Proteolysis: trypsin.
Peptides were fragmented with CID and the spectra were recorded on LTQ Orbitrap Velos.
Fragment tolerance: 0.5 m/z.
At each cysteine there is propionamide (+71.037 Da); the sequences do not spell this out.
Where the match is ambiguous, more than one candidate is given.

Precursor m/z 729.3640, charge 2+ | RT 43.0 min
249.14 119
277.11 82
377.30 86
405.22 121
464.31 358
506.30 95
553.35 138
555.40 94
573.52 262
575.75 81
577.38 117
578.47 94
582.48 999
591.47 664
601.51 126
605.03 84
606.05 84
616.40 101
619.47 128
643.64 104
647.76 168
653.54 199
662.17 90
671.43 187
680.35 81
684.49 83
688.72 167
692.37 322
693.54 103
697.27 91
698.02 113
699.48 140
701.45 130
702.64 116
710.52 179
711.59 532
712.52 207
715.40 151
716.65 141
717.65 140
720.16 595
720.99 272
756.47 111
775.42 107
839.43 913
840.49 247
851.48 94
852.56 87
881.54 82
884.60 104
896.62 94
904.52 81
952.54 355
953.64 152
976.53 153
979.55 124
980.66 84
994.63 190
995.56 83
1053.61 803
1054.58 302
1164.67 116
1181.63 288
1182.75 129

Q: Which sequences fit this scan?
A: YLQTLM[+15.9949]DISTEK
Conf.: very high, 99%
Other candidates: n/a

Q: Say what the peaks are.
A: y4 at 464.31, y5 at 577.38, y6 at 692.37, y7 at 839.43, y8 at 952.54, y9 at 1053.61, y10 at 1181.63, y10++ at 591.47, b2 at 277.11, b3 at 405.22, b4 at 506.30, b5 at 619.47, b7 at 881.54, b8 at 994.63, y10-H2O++ at 582.48, b8-H2O at 976.53, b10-H2O at 1164.67, a2 at 249.14, y3 or a3 at 377.30, precursor-H2O++ at 720.16, y6 iso1 at 693.54, y7 iso1 at 840.49, y8 iso1 at 953.64, b8 iso1 at 995.56, y9 iso1 at 1054.58, y10 iso1 at 1182.75

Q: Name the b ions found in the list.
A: b2, b3, b4, b5, b7 and b8.

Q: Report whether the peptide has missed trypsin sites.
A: None.

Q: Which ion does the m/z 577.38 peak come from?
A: It is y5 at m/z 577.38: the last 5 residues (ISTEK), charge 1+.